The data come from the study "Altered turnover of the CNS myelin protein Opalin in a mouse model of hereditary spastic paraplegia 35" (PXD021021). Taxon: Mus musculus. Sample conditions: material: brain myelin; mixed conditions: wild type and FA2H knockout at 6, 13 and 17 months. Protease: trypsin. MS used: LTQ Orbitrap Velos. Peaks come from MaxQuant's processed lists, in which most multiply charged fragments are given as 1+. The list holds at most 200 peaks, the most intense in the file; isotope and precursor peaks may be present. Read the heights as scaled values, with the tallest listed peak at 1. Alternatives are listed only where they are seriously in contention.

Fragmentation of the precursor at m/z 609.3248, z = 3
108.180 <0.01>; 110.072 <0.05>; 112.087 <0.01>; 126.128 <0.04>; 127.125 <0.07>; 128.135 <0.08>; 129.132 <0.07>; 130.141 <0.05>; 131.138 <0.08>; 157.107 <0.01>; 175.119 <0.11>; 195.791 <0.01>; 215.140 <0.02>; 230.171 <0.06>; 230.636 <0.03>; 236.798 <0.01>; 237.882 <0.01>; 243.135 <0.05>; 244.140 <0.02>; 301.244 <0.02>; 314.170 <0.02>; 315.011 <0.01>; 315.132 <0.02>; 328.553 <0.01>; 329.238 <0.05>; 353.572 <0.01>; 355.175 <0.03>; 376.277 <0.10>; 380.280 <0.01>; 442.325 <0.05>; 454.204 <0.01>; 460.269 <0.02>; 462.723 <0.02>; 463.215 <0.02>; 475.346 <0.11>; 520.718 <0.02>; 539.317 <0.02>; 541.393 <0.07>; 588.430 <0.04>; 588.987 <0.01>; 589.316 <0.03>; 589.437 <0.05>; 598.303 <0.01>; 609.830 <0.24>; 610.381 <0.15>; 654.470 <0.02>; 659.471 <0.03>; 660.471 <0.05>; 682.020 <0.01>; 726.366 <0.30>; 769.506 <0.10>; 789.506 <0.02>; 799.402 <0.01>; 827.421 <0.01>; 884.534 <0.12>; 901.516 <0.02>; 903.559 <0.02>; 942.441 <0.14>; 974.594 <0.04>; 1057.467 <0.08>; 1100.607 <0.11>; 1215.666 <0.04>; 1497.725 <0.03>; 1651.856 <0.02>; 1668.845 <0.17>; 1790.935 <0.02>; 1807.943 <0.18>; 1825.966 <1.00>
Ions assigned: 175.119 y1, 460.269 y3, 230.636 y3(2+), 726.366 y5, 942.441 y7, 1057.467 y8, 1497.725 y12, 329.238 b1, 442.325 b2, 541.393 b3, 654.470 b4, 769.506 b5, 884.534 b6, 1100.607 b8, 1651.856 b12, 157.107 y1-H2O, 355.175 y5-NH3(2+), 462.723 y7-H2O(2+), 463.215 y7-NH3(2+), 520.718 y8-NH3(2+), 301.244 a1, 1825.966 precursor, 110.072 immonium H, 112.087 immonium R-NH3, 230.171 cleaved tag, 126.128 reporter ion, 127.125 reporter ion, 128.135 reporter ion, 129.132 reporter ion, 130.141 reporter ion, 131.138 reporter ion
Proposed peptides:
- (+229.16)-VLVLDDTN(+0.98)HERER: 98%
Precursor error: -0.4 ppm
Matched intensity: 64%
Source protein: 2',3'-cyclic-nucleotide 3'-phosphodiesterase (Cnp, P16330)
Observed mass: 1824.953 Da